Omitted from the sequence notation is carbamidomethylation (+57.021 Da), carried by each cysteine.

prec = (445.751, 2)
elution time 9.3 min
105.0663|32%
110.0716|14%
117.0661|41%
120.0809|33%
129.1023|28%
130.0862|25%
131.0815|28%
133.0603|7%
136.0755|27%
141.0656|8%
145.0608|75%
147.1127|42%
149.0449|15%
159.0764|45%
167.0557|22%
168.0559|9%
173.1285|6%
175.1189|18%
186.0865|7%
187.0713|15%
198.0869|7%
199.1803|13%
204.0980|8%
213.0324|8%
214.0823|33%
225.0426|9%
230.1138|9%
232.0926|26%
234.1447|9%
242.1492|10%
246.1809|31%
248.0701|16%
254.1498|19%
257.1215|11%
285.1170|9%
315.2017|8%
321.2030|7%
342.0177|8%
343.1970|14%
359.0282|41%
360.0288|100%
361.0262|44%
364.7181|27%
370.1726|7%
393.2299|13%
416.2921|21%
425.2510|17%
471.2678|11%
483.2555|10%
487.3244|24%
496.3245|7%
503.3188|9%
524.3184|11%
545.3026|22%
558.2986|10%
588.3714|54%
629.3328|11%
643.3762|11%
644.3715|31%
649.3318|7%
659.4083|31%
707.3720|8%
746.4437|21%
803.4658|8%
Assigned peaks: 145.06 -> b2, 588.37 -> y6, 147.11 -> y1, 117.07 -> a2, 214.08 -> b3-H2O, 659.41 -> y7, 246.18 -> y2, 129.10 -> y1-H2O, 364.72 -> y8-H2O^2, 232.09 -> b3, 130.09 -> y1-NH3, 487.32 -> y5, 746.44 -> y8, 343.20 -> internal TAGL, 393.23 -> y9-H2O^2, 242.15 -> internal AGL, 230.11 -> internal TAG, 285.12 -> b4-H2O, 803.47 -> y9, 204.10 -> a3, 321.20 -> y7-H2O^2
What it could be:
- SGSATAGLVK | 99%
Formula: C37H67N11O14
Monoisotopic mass: 889.4869 Da
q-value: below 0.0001
Residues whose order the peaks leave open: A6-L8

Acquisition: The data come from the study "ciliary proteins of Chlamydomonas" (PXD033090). Sampled organism(s): Chlamydomonas reinhardtii. Sample details: strain: 21gr (CC-1690, mt+); genotype: wild type; material: cilia. Enzyme: trypsin. These are HCD spectra acquired on Q Exactive HF.